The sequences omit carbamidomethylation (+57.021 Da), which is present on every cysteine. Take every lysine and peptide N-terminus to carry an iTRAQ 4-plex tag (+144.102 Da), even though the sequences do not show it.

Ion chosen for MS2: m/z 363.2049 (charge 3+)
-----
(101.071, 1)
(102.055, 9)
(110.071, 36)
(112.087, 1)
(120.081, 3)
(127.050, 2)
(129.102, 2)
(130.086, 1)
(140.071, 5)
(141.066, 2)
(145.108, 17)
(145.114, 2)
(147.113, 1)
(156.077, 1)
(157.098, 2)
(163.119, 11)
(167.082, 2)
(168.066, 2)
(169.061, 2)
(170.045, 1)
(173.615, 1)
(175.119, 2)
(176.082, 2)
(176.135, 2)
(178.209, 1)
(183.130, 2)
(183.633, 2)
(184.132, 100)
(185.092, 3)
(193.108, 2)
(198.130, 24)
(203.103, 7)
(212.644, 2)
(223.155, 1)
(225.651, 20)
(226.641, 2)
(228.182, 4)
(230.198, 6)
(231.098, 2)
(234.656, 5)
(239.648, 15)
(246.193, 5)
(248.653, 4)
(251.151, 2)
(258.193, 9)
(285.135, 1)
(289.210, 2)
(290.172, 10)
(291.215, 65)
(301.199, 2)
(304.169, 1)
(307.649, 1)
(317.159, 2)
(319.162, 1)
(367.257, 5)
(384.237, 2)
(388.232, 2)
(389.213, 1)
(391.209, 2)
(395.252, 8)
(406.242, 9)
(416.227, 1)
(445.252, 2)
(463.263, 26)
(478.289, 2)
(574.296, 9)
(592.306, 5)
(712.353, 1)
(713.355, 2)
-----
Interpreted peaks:
291.215,y1
406.242,y2
463.263,y3
592.306,y4
258.193,b1
395.252,b2
198.130,b2++
248.653,b3++
388.232,y2-H2O
389.213,y2-NH3
445.252,y3-H2O
574.296,y4-H2O
478.289,b3-H2O
239.648,b3-H2O++
304.169,b4-H2O++
230.198,a1
367.257,a2
203.103,TE-CO internal
231.098,TE internal
102.055,immonium E
110.071,immonium H
145.108,whole tag
Best hit: LHTEGDK
Assignment confidence: 99%
PTMs: only the fixed ones
Precursor error: +1.4 ppm
Explained intensity: 54%
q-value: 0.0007
From protein: Complement component 1 Q subcomponent-binding protein, mitochondrial (C1qbp, O35658)
Organism: Mus musculus
Termini: one end was not made by the enzyme
Residues whose order the peaks leave open: none

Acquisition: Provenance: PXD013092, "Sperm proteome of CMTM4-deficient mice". Taxon: Mus musculus. Recorded for this sample: material: sperm; itraq mix: Cmtm4 knockout and wild type. Protein cleavage by trypsin. These spectra were measured on Q Exactive.